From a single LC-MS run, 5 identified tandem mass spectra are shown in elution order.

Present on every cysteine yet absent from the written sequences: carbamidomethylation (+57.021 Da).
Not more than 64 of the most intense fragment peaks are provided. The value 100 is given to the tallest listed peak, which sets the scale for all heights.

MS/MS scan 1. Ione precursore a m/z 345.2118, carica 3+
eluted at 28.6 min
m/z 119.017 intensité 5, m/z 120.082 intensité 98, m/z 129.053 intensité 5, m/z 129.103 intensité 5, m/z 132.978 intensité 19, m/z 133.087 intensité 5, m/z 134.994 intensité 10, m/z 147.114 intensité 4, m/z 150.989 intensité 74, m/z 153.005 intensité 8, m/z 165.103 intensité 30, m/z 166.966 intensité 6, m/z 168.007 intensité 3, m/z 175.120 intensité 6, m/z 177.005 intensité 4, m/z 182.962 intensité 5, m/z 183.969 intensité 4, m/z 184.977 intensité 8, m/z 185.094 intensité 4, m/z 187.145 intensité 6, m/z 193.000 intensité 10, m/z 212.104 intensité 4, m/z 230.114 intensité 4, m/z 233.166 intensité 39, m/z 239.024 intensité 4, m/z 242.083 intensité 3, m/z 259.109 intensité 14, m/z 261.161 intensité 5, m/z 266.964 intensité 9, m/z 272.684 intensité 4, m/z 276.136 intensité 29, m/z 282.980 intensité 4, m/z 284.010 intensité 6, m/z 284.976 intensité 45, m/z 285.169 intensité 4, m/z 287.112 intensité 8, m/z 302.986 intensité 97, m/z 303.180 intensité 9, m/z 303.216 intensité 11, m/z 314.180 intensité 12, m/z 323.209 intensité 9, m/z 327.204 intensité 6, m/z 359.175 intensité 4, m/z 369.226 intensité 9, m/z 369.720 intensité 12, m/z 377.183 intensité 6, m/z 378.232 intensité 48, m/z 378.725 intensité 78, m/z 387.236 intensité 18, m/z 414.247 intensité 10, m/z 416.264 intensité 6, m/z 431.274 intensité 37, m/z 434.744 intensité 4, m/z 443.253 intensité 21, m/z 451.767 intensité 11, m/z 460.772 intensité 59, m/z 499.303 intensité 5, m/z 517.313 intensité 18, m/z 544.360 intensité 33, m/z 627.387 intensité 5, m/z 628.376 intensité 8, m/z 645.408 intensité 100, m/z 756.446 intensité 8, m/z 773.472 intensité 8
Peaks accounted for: Imm-F 120.082, y1-H2O 129.103, y1 147.114, internal QT-H2O 212.104, internal QT 230.114, a2 233.166, b2 261.161, y4++ 272.684, internal FQ 276.136, internal QR 285.169, y2 303.216, y5++ 323.209, internal FQT-H2O 359.175, internal FQT 377.183, y6-H2O++ 378.232, y6-NH3++ 378.725, y6++ 387.236, y3-NH3 414.247, y3 431.274, y7-H2O++ 451.767, y7++ 460.772, internal TIQR 499.303, precursor++ 517.313, y4 544.360, y5-NH3 628.376, y5 645.408, y6-NH3 756.446, y6 773.472
Top hit: LFQTIQRK [0.99]
Mods: none; From protein: Protein furry homolog-like (FRYL, O94915)

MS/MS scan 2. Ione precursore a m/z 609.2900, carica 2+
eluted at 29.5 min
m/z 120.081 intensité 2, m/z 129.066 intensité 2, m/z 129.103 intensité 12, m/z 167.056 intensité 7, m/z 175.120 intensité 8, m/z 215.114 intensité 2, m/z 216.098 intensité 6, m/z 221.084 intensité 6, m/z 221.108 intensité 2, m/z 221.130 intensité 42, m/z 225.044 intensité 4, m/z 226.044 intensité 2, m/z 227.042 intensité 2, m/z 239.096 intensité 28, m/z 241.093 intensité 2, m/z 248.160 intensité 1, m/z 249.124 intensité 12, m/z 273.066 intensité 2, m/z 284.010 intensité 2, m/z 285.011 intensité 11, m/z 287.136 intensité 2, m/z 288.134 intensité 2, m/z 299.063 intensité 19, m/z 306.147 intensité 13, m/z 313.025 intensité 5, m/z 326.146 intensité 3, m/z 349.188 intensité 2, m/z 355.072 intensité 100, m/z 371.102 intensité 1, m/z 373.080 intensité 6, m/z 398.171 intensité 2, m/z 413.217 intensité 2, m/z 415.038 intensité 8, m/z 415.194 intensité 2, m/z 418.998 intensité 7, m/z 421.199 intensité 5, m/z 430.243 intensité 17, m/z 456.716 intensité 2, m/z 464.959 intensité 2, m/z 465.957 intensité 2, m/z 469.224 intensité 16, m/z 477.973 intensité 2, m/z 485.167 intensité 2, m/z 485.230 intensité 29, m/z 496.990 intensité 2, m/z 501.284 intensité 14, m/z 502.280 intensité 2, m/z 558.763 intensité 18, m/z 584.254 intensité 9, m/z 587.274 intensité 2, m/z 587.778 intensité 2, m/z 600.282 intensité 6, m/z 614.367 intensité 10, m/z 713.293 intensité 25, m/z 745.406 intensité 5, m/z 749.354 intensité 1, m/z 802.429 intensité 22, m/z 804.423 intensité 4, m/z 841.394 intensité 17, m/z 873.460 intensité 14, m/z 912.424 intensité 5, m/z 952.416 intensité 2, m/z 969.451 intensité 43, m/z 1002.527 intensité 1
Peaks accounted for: Imm-F 120.081, internal GA 129.066, y1 175.120, a2 221.130, b2 249.124, b3-H2O 288.134, b3 306.147, y6++ 421.199, y7++ 456.716, y3 469.224, y8++ 485.230, y9++ 558.763, y4 584.254, precursor-H2O++ 600.282, y5 713.293, b7 749.354, y6 841.394, y7 912.424, y8-NH3 952.416, y8 969.451
Top hit: TFGAKEDMYR [0.99]
Mods: none; From protein: Protein furry homolog-like (FRYL, O94915)

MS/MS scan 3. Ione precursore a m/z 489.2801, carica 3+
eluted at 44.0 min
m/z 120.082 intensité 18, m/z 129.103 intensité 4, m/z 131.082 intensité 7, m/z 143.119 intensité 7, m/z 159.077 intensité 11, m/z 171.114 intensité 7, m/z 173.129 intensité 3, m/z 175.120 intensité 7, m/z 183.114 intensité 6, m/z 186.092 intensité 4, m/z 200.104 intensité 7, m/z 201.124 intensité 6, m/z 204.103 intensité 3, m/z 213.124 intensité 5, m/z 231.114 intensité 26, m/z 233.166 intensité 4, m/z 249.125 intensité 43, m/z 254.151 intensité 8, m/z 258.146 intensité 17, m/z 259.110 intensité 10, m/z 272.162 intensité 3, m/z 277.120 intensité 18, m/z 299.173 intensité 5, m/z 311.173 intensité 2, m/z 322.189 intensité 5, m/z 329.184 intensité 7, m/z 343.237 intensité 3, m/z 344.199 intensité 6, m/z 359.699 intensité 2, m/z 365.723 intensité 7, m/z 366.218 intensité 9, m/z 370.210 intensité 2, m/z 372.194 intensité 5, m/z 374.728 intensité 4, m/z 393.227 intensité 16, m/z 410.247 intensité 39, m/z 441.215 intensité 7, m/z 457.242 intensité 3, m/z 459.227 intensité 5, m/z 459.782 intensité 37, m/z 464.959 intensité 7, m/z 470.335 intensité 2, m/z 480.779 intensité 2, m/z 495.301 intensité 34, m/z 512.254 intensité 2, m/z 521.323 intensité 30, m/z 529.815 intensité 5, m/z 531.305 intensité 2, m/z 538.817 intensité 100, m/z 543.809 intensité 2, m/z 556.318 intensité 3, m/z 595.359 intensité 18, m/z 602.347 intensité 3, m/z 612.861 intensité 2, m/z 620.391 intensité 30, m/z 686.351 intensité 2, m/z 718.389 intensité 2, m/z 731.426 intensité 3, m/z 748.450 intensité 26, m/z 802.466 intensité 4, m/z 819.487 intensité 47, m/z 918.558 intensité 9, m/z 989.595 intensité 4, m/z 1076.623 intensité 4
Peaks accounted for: Imm-F 120.082, internal SA-CO 131.082, internal AV-CO 143.119, internal SA 159.077, internal AV 171.114, internal IS-CO 173.129, y1 175.120, internal IS-H2O 183.114, internal AQ 200.104, internal IS 201.124, a2 249.125, internal ISA-H2O 254.151, internal SAV 258.146, b2-H2O 259.110, internal ISA 272.162, b2 277.120, internal VAQ 299.173, y2 322.189, internal SAVA 329.184, y6-NH3++ 366.218, internal AVAQ 370.210, b3-H2O 372.194, y6++ 374.728, y3 393.227, y7++ 410.247, b4-H2O 459.227, y8++ 459.782, y9++ 495.301, y4 521.323, y10-H2O++ 529.815, y10++ 538.817, y11++ 595.359, y5 620.391, y6-NH3 731.426, y6 748.450, y7-NH3 802.466, y7 819.487, y8 918.558, y9 989.595, y10 1076.623
Top hit: EFISAVAQVKAFR [0.99]
Mods: none; From protein: Protein furry homolog-like (FRYL, O94915)

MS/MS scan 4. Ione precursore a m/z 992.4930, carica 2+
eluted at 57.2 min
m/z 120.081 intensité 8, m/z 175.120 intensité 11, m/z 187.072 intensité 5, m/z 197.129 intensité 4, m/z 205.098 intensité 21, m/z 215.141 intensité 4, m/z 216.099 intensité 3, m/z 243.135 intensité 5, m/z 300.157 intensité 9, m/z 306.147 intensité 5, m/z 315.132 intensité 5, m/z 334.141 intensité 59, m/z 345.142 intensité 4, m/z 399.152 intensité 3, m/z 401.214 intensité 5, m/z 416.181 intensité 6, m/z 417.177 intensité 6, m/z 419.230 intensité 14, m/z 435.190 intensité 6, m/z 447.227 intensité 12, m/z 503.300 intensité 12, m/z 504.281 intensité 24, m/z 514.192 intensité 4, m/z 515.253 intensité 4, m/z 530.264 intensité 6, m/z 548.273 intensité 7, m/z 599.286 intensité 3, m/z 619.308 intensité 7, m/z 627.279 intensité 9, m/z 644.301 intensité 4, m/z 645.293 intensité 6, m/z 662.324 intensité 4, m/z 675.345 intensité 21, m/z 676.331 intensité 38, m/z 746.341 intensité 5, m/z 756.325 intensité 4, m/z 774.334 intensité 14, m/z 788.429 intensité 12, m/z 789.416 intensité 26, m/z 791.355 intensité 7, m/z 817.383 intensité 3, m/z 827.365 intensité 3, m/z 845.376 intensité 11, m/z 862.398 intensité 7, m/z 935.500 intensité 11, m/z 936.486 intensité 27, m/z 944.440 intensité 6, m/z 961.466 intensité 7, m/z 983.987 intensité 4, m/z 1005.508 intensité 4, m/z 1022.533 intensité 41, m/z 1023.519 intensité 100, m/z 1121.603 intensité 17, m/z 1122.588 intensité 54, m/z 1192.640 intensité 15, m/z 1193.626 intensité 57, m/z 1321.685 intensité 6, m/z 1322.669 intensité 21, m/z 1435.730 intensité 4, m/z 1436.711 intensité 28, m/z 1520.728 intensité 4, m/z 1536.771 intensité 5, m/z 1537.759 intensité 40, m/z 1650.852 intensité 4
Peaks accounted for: Imm-F 120.081, y1 175.120, internal GE 187.072, internal IT-H2O 197.129, b2 205.098, internal IT 215.141, internal TN 216.099, internal EI 243.135, internal GEI 300.157, a3 306.147, internal NEA 315.132, b3 334.141, internal TNE 345.142, internal TNEA 416.181, a4 419.230, b4 447.227, y4 504.281, b5-H2O 530.264, b5 548.273, y5 619.308, b6-H2O 644.301, b6-NH3 645.293, b6 662.324, y6 676.331, b7-NH3 774.334, y7 789.416, b7 791.355, b8-NH3 845.376, b8 862.398, y8 936.486, b9-NH3 944.440, b9 961.466, precursor-NH3++ 983.987, y9-H2O 1005.508, y9 1023.519, y10 1122.588, y11 1193.626, y12 1322.669, y13 1436.711, y14-NH3 1520.728, y14 1537.759, y15 1650.852
Top hit: FGEITNEAVSFLGDSLQ(deam)R [0.99]
Mods: deamidation on Q17; From protein: Protein furry homolog-like (FRYL, O94915)

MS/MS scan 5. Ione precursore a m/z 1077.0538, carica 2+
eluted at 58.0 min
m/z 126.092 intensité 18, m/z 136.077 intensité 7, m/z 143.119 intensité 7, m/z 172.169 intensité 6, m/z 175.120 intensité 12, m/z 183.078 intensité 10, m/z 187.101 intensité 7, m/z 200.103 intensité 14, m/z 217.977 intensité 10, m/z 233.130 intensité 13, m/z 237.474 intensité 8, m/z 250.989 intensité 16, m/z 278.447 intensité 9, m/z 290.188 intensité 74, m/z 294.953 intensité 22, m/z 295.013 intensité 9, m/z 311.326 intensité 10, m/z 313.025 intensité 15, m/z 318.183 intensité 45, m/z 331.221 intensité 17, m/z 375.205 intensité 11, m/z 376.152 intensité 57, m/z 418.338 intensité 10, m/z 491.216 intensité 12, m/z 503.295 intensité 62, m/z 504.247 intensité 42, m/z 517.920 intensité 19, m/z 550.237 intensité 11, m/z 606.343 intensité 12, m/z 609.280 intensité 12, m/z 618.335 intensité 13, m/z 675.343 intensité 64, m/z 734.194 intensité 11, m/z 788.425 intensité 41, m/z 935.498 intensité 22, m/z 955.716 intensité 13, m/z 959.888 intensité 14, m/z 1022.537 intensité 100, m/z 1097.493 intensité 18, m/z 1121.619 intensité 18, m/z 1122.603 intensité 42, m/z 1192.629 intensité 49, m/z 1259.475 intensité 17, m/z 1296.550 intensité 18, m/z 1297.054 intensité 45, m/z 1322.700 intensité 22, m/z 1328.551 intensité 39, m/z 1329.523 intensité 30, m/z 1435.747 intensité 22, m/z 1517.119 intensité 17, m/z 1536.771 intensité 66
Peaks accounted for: a1 143.119, y1 175.120, a2 290.188, b2 318.183, b3 375.205, y4 503.295, b4 504.247, y6 675.343, y7 788.425, y8 935.498, y9 1022.537, y11 1192.629, y14 1536.771
Top hit: (ac)-KFGEITNEAVSFLGDSLQR [0.90] / K(ac)FGEITNEAVSFLGDSLQR [0.10]
These differ only in where the modification sits.
Mods: acetylation on the N-terminus; From protein: Protein furry homolog-like (FRYL, O94915)

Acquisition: Origin (species): Homo sapiens. The protein sample was treated with trypsin for digestion. Fragmentation used: HCD.